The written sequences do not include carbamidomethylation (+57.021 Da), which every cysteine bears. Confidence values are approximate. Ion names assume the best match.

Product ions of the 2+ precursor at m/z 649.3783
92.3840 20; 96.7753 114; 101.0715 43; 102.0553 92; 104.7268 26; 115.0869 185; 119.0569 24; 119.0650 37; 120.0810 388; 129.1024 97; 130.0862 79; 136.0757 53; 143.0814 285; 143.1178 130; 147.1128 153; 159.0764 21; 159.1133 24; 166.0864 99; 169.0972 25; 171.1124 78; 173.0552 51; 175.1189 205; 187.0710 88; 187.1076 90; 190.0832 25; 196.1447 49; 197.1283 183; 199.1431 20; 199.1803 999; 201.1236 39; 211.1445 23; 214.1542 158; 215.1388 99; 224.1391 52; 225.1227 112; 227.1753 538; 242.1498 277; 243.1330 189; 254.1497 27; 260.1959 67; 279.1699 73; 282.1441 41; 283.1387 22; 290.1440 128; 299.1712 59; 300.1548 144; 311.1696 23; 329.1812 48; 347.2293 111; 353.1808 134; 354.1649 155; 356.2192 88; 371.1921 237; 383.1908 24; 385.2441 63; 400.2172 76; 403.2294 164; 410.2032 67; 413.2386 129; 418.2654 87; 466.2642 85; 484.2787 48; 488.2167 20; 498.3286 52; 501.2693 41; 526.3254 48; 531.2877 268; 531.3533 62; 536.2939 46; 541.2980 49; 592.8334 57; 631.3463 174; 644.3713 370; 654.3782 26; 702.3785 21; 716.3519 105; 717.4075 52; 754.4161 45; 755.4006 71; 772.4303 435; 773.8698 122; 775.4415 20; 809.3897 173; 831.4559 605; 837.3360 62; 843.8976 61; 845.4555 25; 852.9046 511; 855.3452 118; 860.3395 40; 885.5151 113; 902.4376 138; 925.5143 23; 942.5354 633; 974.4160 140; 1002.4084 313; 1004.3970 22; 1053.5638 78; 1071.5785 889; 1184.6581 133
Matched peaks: y_1 +R = 175.1189; y_2 +D = 290.1440; y_3 +L = 403.2294; y_4 +Q = 531.2877; y_5 +L = 644.3713; y_6 +Q = 772.4303; y_7 +L = 885.5151; y_8 +G = 942.5354; y_9 +E = 1071.5785; y_9^2 = 536.2939; y_10 +L = 1184.6581; y_10^2 = 592.8334; b_2 +IL = 227.1753; b_3 +E = 356.2192; b_4 +G = 413.2386; b_5 +L = 526.3254; b_6 +Q = 654.3782; y_6-H2O = 754.4161; y_6-NH3 = 755.4006; y_8-NH3 = 925.5143; y_9-H2O = 1053.5638; a_2 = 199.1803; a_4 = 385.2441; a_5 = 498.3286; int GL-CO = 143.1178; int EG-CO = 159.0764; int GL = 171.1124; int EG = 187.0710; int LQ-CO = 214.1542; int LE-CO = 215.1388; int LE-H2O = 225.1227; int LQ = 242.1498; int LE = 243.1330; int LEG-H2O = 282.1441; int GLQ = 299.1712; int LEG = 300.1548; imm. Q = 101.0715; imm. E = 102.0553
Putative peptide: ILEGLQLQLDR
Confidence: 99%
Mods: none | Molecular formula: C57H100N16O18 | Monoisotopic mass: 1296.7402 Da | Intensity explained: 53% | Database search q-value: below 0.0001 | Precursor neutral mass: 1296.742 Da

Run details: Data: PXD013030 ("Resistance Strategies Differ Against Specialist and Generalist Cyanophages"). Recorded for this sample: organism: Synechococcus; treatment: cyanophage infection. For digestion, trypsin was used. Recorded with HCD fragmentation (instrument: Q Exactive).